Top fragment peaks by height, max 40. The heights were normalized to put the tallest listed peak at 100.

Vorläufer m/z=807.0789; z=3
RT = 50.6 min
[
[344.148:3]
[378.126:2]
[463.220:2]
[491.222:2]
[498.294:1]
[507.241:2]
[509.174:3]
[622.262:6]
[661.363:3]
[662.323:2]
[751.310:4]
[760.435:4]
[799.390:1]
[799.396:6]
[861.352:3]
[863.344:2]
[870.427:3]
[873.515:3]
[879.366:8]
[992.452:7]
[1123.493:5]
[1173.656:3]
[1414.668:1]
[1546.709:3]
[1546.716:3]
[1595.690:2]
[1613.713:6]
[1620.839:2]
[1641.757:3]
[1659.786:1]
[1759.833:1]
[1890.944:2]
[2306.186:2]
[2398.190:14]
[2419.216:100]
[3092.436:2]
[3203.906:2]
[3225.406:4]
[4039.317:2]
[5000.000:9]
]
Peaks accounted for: 661.36 is y6; 662.32 is b5; 760.44 is y7; 799.39 is b6; 870.43 is b7; 873.52 is y8; 1173.66 is y11; 1546.71 is b13; 1620.84 is y15; 1641.76 is b14-H2O; 1659.79 is b14; 2419.22 is p
Possible identities:
#1 DRYNLHAFNDGDKLVQTVASR (0.90)
Elemental formula: C104H163N33O34; Share of listed intensity explained: 55%; Backbone bonds with an ion: 7 of 20; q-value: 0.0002; Precursor neutral mass: 2418.215 Da

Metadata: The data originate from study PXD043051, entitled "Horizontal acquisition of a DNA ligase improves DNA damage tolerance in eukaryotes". The sample is from Adineta vaga. Conditions of this sample: material: whole animal soluble protein extract. Digested with trypsin. Spectra from timsTOF Pro.